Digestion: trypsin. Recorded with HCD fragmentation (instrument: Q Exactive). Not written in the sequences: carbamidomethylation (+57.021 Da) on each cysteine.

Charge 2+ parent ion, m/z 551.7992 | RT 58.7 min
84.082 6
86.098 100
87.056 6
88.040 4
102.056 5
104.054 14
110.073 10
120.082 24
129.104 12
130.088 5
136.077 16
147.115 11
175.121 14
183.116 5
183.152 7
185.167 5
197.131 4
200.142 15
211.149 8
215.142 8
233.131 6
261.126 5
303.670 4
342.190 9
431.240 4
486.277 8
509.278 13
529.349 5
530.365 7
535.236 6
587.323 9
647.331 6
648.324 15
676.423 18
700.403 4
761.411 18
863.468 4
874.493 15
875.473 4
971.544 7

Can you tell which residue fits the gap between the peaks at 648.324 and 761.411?
With a residue mass of 113.084, leucine or isoleucine (L/I) matches the gap of 113.087.

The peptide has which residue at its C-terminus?
Residue: arginine (R).

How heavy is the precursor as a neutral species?
(m/z − 1.00728) × 2 = 1101.584 Da.

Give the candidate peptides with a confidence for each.
- MPLLLECAR (prob. 0.99)

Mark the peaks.
86.10: immonium L/I, 102.06: immonium E, 104.05: immonium M, 175.12: y1, 183.15: int. PL-CO, 211.15: int. PL, 342.19: b3, 486.28: y8^2, 535.24: y4, 648.32: y5, 761.41: y6, 874.49: y7, 971.54: y8

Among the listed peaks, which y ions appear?
y1, y4, y5, y6, y7 and y8.

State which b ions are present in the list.
b3.